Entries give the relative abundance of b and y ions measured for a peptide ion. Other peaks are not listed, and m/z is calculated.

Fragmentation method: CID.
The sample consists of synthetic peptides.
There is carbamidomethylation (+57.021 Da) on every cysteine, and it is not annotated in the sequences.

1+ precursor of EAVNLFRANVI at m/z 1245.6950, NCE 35
527.282 (2) "b(5)"
572.352 (3) "y(5)"
674.351 (3) "b(6)"
719.420 (6) "y(6)"
830.452 (27) "b(7)"
832.504 (12) "y(7)"
901.489 (8) "b(8)"
946.547 (7) "y(8)"
1015.532 (24) "b(9)"
1045.615 (6) "y(9)"
1114.600 (51) "b(10)"
1116.652 (100) "y(10)"

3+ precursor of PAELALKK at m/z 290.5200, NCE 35
147.113 (13) "y(1)"
169.097 (10) "b(2)"
194.650 (10) "y(3)²⁺"
230.168 (8) "y(4)²⁺"
275.208 (17) "y(2)"
298.140 (18) "b(3)"
351.231 (10) "y(6)²⁺"
362.224 (1) "b(7)²⁺"
386.750 (100) "y(7)²⁺"
388.292 (46) "y(3)"
411.224 (44) "b(4)"
459.329 (14) "y(4)"
482.261 (10) "b(5)"
572.413 (3) "y(5)"

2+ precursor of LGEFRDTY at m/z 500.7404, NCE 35
171.113 (24) "b(2)"
182.081 (42) "y(1)"
277.632 (2) "y(4)²⁺"
283.129 (14) "y(2)"
300.155 (18) "b(3)"
302.166 (1) "b(5)²⁺"
351.166 (2) "y(5)²⁺"
359.680 (2) "b(6)²⁺"
398.156 (4) "y(3)"
410.203 (22) "b(7)²⁺"
415.688 (13) "y(6)²⁺"
444.198 (8) "y(7)²⁺"
447.224 (7) "b(4)"
554.257 (22) "y(4)"
603.325 (11) "b(5)"
701.325 (67) "y(5)"
718.352 (20) "b(6)"
819.400 (66) "b(7)"
830.368 (58) "y(6)"
887.389 (100) "y(7)"

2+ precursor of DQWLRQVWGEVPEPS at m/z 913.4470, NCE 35
429.198 (43) "y(4)"
430.172 (6) "b(3)"
528.266 (20) "y(5)"
649.817 (4) "b(10)²⁺"
657.309 (1) "y(6)"
698.865 (1) "y(12)²⁺"
699.357 (12) "b(5)"
714.330 (9) "y(7)"
747.878 (3) "b(12)²⁺"
791.904 (5) "y(13)²⁺"
812.399 (12) "b(13)²⁺"
827.416 (3) "b(6)"
855.934 (4) "y(14)²⁺"
860.926 (6) "b(14)²⁺"
900.410 (11) "y(8)"
926.484 (17) "b(7)"
999.478 (2) "y(9)"
1112.564 (27) "b(8)"
1127.537 (3) "y(10)"
1169.585 (4) "b(9)"
1283.638 (3) "y(11)"
1298.628 (33) "b(10)"
1396.722 (4) "y(12)"
1397.696 (100) "b(11)"
1623.791 (14) "b(13)"

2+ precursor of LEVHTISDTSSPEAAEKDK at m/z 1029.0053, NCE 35
342.202 (1) "b(3)"
390.235 (12) "y(3)"
479.261 (12) "b(4)"
519.277 (10) "y(4)"
580.309 (21) "b(5)"
581.783 (8) "y(11)²⁺"
585.786 (3) "b(11)²⁺"
590.314 (10) "y(5)"
639.296 (3) "y(12)²⁺"
661.352 (26) "y(6)"
682.812 (3) "y(13)²⁺"
693.393 (29) "b(6)"
769.870 (6) "b(15)²⁺"
780.425 (12) "b(7)"
790.394 (10) "y(7)"
858.408 (37) "y(16)²⁺"
887.447 (63) "y(8)"
895.452 (49) "b(8)"
898.439 (28) "b(17)²⁺"
907.942 (57) "y(17)²⁺"
955.953 (66) "b(18)²⁺"
972.463 (3) "y(18)²⁺"
974.479 (29) "y(9)"
996.500 (20) "b(9)"
1061.511 (26) "y(10)"
1083.532 (5) "b(10)"
1162.559 (81) "y(11)"
1170.564 (21) "b(11)"
1277.586 (21) "y(12)"
1364.618 (100) "y(13)"
1396.659 (10) "b(13)"
1467.696 (10) "b(14)"
1477.702 (31) "y(14)"
1538.733 (8) "b(15)"
1578.749 (30) "y(15)"
1667.776 (10) "b(16)"
1715.808 (2) "y(16)"
1814.877 (2) "y(17)"

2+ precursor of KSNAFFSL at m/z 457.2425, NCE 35
132.102 (8) "y(1)"
201.111 (9) "b(4)²⁺"
216.134 (2) "b(2)"
219.134 (62) "y(2)"
330.177 (4) "b(3)"
348.179 (6) "b(6)²⁺"
366.202 (44) "y(3)"
391.695 (23) "b(7)²⁺"
401.214 (33) "b(4)"
513.271 (27) "y(4)"
548.283 (59) "b(5)"
584.308 (3) "y(5)"
695.351 (100) "b(6)"
698.351 (2) "y(6)"
782.383 (78) "b(7)"

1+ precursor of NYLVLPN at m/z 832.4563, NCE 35
278.114 (3) "b(2)"
343.198 (12) "y(3)"
391.198 (19) "b(3)"
442.266 (3) "y(4)"
490.266 (41) "b(4)"
555.350 (2) "y(5)"
603.350 (100) "b(5)"
700.403 (4) "b(6)"

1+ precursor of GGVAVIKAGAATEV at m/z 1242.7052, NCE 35
384.224 (10) "b(5)"
497.308 (16) "b(6)"
547.272 (2) "y(6)"
625.403 (10) "b(7)"
696.440 (47) "b(8)"
746.404 (26) "y(8)"
753.462 (10) "b(9)"
824.499 (29) "b(10)"
859.488 (22) "y(9)"
895.536 (38) "b(11)"
958.557 (7) "y(10)"
996.584 (31) "b(12)"
1029.594 (4) "y(11)"
1125.626 (100) "b(13)"
1128.662 (1) "y(12)"
1185.684 (3) "y(13)"

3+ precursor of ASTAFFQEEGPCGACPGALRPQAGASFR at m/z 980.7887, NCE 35
478.230 (3) "b(5)"
495.267 (9) "y(9)²⁺"
537.278 (2) "y(5)"
551.809 (7) "y(10)²⁺"
587.328 (3) "y(11)²⁺"
608.315 (3) "y(6)"
615.839 (4) "y(12)²⁺"
625.298 (3) "b(6)"
664.365 (73) "y(13)²⁺"
736.374 (5) "y(7)"
744.380 (52) "y(14)²⁺"
753.357 (5) "b(7)"
779.899 (10) "y(15)²⁺"
808.410 (27) "y(16)²⁺"
833.426 (14) "y(8)"
882.399 (7) "b(8)"
888.425 (6) "y(17)²⁺"
936.951 (87) "y(18)²⁺"
965.462 (100) "y(19)²⁺"
1011.442 (8) "b(9)"
1029.983 (83) "y(20)²⁺"
1054.470 (7) "b(20)²⁺"
1068.463 (8) "b(10)"
1094.505 (74) "y(21)²⁺"
1158.534 (64) "y(22)²⁺"
1167.026 (2) "b(22)²⁺"
1202.544 (1) "b(23)²⁺"
1232.068 (88) "y(23)²⁺"
1266.573 (2) "b(25)²⁺"
1305.602 (43) "y(24)²⁺"
1310.089 (1) "b(26)²⁺"
1325.547 (3) "b(12)"
1341.121 (7) "y(25)²⁺"
1382.568 (1) "b(13)"
1383.624 (2) "b(27)²⁺"
1391.645 (2) "y(26)²⁺"
1435.161 (2) "y(27)²⁺"
1453.605 (4) "b(14)"
1613.636 (7) "b(15)"
1615.812 (3) "y(16)"